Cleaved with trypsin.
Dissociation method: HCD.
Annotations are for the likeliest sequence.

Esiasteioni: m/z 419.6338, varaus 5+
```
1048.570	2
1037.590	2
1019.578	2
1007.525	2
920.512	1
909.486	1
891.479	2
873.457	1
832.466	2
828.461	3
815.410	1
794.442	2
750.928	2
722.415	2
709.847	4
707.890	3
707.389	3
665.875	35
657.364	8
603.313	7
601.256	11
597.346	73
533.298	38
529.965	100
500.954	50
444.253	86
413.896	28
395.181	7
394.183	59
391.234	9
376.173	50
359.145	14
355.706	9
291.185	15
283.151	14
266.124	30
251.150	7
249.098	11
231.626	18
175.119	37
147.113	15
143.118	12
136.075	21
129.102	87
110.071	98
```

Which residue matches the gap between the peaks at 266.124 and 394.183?
The observed gap, 128.059, agrees with the residue mass of glutamine (Q), 128.059.

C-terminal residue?
R = arginine.

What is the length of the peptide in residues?
Residue count: 17.

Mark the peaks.
175.119	y1
291.185	y4^2
355.706	y5^2
533.298	y8^2
597.346	y9^2
665.875	y10^2
444.253	y10^3
722.415	y11^2
750.928	y12^2
500.954	y12^3
794.442	y13^2
529.965	y13^3
266.124	b2
394.183	b3
920.512	y7-NH3
1048.570	y8-NH3
657.364	y10-NH3^2
249.098	b2-NH3
376.173	b3-H2O
873.457	b15-H2O^2
251.150	int LH
110.071	Imm-H

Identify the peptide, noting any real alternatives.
{"HQQLSGLHKQNLEIHRR": "99%"}

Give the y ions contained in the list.
y1, y4, y5, y8, y9, y10, y11, y12 and y13.